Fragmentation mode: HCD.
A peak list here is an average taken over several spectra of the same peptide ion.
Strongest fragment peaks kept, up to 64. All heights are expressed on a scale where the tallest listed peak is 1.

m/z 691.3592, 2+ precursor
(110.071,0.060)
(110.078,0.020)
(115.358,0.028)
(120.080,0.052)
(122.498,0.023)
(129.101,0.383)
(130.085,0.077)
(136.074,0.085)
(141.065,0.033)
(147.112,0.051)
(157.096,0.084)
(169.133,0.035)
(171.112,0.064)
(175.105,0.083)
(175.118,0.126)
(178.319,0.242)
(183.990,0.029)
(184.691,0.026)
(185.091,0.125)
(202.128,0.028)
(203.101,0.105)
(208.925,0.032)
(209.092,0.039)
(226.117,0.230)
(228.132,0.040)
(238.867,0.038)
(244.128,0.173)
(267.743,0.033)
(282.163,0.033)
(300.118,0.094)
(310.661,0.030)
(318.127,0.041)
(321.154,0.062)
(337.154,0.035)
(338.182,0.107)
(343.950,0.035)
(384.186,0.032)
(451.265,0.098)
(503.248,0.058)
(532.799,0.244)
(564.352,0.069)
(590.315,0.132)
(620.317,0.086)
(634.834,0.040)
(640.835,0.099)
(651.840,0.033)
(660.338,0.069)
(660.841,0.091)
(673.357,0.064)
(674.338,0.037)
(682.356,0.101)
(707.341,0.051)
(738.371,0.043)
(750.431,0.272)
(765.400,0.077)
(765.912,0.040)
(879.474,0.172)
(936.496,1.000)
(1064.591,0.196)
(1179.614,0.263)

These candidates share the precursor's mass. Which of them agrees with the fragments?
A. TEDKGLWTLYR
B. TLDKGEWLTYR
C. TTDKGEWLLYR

The answer is TTDKGEWLLYR, option C.

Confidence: 99%
Interpreted peaks: 136.074 [imm. Y] | 175.105 [a2] | 175.118 [y1] | 185.091 [b2-H2O] | 203.101 [b2] | 244.128 [internal DK] | 300.118 [b3-H2O] | 318.127 [b3] | 321.154 [y2-NH3] | 338.182 [y2] | 451.265 [y3] | 503.248 [b5] | 532.799 [y8^2] | 564.352 [y4] | 590.315 [y9^2] | 640.835 [y10^2] | 682.356 [prec-H2O^2] | 750.431 [y5] | 879.474 [y6] | 936.496 [y7] | 1064.591 [y8] | 1179.614 [y9]